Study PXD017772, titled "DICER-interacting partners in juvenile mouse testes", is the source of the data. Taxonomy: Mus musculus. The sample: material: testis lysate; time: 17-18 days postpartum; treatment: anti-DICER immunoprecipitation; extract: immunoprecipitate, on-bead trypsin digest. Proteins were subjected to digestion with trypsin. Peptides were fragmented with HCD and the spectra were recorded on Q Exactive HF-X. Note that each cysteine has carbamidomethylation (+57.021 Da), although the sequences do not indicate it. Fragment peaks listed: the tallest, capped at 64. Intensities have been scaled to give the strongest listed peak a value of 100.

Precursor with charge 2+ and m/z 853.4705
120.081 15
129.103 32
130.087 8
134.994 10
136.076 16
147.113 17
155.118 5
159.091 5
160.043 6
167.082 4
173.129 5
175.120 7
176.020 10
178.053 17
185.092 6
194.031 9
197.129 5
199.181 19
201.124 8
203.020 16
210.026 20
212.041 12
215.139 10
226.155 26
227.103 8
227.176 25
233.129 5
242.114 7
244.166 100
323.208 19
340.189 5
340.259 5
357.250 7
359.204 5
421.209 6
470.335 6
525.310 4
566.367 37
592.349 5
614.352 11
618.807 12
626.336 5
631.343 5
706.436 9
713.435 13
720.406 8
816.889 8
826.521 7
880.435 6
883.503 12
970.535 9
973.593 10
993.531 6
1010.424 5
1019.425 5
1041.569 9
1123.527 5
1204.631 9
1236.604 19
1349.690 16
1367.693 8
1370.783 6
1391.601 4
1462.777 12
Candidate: LLLDHQCLQDLLPK
Estimated confidence: secure, 99%
Chemical formula: C76H128N20O22S | Monoisotopic mass: 1704.9233 Da | Error: +1.9 ppm | Explained intensity: 44% | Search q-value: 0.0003 | Precursor neutral mass: 1704.926 Da | Residues the ladder does not order: L8-D10
Peak assignments: 129.103 = y_1-H2O, 130.087 = y_1-NH3, 147.113 = y_1, 199.181 = a_2, 226.155 = y_2-H2O, 227.176 = b_2, 244.166 = y_2, 340.259 = b_3, 357.250 = y_3, 470.335 = y_4, 592.349 = b_5, 618.807 = b_10^2, 626.336 = y_10^2, 720.406 = b_6, 880.435 = b_7, 1236.604 = b_10, 1349.690 = b_11, 1462.777 = b_12